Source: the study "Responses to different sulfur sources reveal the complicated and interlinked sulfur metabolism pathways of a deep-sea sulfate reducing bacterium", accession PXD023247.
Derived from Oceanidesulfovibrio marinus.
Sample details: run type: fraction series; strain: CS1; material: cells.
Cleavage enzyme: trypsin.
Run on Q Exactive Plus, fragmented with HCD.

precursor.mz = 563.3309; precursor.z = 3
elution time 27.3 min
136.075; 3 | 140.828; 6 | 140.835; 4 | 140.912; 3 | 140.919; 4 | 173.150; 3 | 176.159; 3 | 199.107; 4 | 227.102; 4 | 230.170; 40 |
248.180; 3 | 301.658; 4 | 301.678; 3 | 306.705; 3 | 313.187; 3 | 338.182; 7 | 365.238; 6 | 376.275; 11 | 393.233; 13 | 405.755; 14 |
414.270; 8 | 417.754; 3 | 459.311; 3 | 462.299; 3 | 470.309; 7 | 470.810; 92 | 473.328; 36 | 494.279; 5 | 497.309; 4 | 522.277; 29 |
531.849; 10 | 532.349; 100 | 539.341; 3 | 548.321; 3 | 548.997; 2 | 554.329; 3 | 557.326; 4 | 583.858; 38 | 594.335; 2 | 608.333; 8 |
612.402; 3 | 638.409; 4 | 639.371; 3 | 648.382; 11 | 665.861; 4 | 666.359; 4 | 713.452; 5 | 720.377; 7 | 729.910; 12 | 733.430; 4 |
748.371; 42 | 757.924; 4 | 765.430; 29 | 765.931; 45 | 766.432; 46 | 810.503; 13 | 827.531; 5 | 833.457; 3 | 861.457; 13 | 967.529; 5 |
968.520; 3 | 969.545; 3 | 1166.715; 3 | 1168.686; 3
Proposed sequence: (tmt)-YEPELPTRPK(tmt) - 99%
Modifications: a TMT 6/10/11-plex tag on the N-terminus and a TMT 6/10/11-plex tag on K10; Theoretical neutral mass: 1686.9711 Da; Mass error: -0.1 ppm; Backbone bonds with an ion: 6 of 9; Neutral mass: 1686.971 Da; Residues whose order the peaks leave open: P3-E4, P6-R8
Explained peaks:
136.075; 3 = imm(Y) | 140.828; 6 = ? | 140.835; 4 = ? | 140.912; 3 = ? | 140.919; 4 = ? | 173.150; 3 = ? | 176.159; 3 = ? | 199.107; 4 = int PT | 227.102; 4 = int EP | 230.170; 40 = cleaved tag |
248.180; 3 = ? | 301.658; 4 = ? | 301.678; 3 = ? | 306.705; 3 = y3-NH3++ | 313.187; 3 = ? | 338.182; 7 = ? | 365.238; 6 = a1 | 376.275; 11 = y1 | 393.233; 13 = b1 | 405.755; 14 = y5-NH3++ |
414.270; 8 = y5++ | 417.754; 3 = ? | 459.311; 3 = ? | 462.299; 3 = y6-NH3++ | 470.309; 7 = ? | 470.810; 92 = y6++ | 473.328; 36 = y2 | 494.279; 5 = a2 | 497.309; 4 = ? | 522.277; 29 = b2 |
531.849; 10 = ? | 532.349; 100 = ? | 539.341; 3 = ? | 548.321; 3 = ? | 548.997; 2 = ? | 554.329; 3 = ? | 557.326; 4 = parent-H2O+++ | 583.858; 38 = y8++ | 594.335; 2 = ? | 608.333; 8 = b8++ |
612.402; 3 = y3-NH3 | 638.409; 4 = ? | 639.371; 3 = y9-H2O++ | 648.382; 11 = y9++ | 665.861; 4 = ? | 666.359; 4 = ? | 713.452; 5 = y4-NH3 | 720.377; 7 = a4 | 729.910; 12 = ? | 733.430; 4 = ? |
748.371; 42 = b4 | 757.924; 4 = ? | 765.430; 29 = ? | 765.931; 45 = ? | 766.432; 46 = ? | 810.503; 13 = y5-NH3 | 827.531; 5 = y5 | 833.457; 3 = a5 | 861.457; 13 = b5 | 967.529; 5 = ? |
968.520; 3 = ? | 969.545; 3 = ? | 1166.715; 3 = y8 | 1168.686; 3 = ?